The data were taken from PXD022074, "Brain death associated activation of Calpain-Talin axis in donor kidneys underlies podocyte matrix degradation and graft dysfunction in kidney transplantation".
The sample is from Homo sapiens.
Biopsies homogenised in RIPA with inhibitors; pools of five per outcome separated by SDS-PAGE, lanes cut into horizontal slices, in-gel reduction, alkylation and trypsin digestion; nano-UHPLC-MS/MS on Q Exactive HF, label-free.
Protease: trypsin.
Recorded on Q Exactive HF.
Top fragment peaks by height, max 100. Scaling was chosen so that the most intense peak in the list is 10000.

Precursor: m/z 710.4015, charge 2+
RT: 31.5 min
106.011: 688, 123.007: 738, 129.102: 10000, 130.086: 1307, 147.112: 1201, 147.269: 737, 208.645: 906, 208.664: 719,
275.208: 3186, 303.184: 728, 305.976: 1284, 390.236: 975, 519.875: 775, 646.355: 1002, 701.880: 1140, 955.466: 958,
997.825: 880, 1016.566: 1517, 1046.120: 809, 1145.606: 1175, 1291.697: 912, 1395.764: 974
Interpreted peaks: 129.102 y1-H2O; 130.086 y1-NH3; 147.112 y1; 275.208 y2; 390.236 y3; 646.355 y11++; 701.880 p-NH3++; 1016.566 y9; 1145.606 b10; 1291.697 y11
Interpretation: KFQGLQQTVDKK
Match confidence: very likely
Theoretical neutral mass: 1418.7882 Da
Mass error: +0.2 ppm
Explained intensity: 69%
Source protein: Cubilin (CUBN, O60494)